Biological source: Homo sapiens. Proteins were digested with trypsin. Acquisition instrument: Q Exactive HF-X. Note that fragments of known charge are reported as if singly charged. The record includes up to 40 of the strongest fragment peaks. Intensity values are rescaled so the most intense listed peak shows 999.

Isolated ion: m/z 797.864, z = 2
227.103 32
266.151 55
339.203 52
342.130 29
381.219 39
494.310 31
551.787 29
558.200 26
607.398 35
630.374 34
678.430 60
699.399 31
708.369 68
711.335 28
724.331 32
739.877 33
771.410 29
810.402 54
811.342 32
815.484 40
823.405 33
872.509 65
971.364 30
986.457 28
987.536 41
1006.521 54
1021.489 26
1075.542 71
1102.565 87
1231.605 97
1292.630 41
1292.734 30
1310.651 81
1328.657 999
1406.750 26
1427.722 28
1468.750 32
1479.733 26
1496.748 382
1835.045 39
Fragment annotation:
| m/z | ion |
|---|---|
| 381.219 | y3 +AER(+6.02) |
| 494.310 | y4 +L |
| 607.398 | y5 +L |
| 678.430 | y6 +A |
| 815.484 | y7 +H |
| 872.509 | y8 +G |
| 987.536 | y9 +D |
| 1102.565 | y10 +D |
| 551.787 | y10 2+ |
| 1231.605 | y11 +E |
| 1328.657 | y12 +P |
| 1427.722 | y13 +V |
| 1310.651 | y12-H2O |
| 266.151 | b3-H3PO4 |
| 227.103 | internal PE |
| 342.130 | internal PED |
Match: S(+79.97)VPEDDGHALLAER(+6.02) (0.99)
Modified residues: phosphorylation on S1 and a heavy SILAC label on R14; Monoisotopic mass: 1593.7131 Da; Matched intensity: 59%; Bonds covered: 11 of 13; Protein match: A-kinase anchor protein 12 (AKAP12, Q02952); Location: 1674-1687; Species: Homo sapiens; Measured neutral mass: 1593.713 Da